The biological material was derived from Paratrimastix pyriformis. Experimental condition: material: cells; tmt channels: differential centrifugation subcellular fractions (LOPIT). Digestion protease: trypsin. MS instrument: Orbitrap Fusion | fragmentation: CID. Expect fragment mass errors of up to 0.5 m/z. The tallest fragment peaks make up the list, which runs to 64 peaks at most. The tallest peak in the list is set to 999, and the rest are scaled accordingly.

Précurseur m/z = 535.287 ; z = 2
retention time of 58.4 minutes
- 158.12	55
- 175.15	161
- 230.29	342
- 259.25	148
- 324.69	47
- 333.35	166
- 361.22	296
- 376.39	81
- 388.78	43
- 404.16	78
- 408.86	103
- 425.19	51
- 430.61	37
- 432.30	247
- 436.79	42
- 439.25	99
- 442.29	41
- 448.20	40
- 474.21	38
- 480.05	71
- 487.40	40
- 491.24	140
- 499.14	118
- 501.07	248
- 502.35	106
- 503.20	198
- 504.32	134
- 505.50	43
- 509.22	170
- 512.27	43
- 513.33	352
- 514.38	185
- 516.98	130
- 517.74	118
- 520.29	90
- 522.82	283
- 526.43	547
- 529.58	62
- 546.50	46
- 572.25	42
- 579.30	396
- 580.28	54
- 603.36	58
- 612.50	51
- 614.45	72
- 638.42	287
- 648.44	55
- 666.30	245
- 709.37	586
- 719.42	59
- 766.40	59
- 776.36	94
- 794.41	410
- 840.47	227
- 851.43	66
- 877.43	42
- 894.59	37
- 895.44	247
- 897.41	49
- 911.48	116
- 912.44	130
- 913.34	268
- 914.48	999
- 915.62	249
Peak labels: {"y1-NH3+": 158.12, "y1+": 175.15, "a1+": 333.35, "b1+": 361.22, "b2+": 432.30, "y4-NH3+": 474.21, "y4+": 491.24, "precursor-H2O++": 526.43, "b3+": 579.30, "b3+ M+1": 580.28, "y5+": 638.42, "b4-H2O+": 648.44, "b4+": 666.30, "y6+": 709.37, "a5+": 766.40, "b5-H2O+": 776.36, "b5+": 794.41, "b6-H2O+": 877.43, "b6+": 895.44}
What it could be:
1. [TMT6plex]-MAFSQTR | confident, 99%
Mods: a TMT 6/10/11-plex tag on the N-terminus
Residues the ladder does not order: none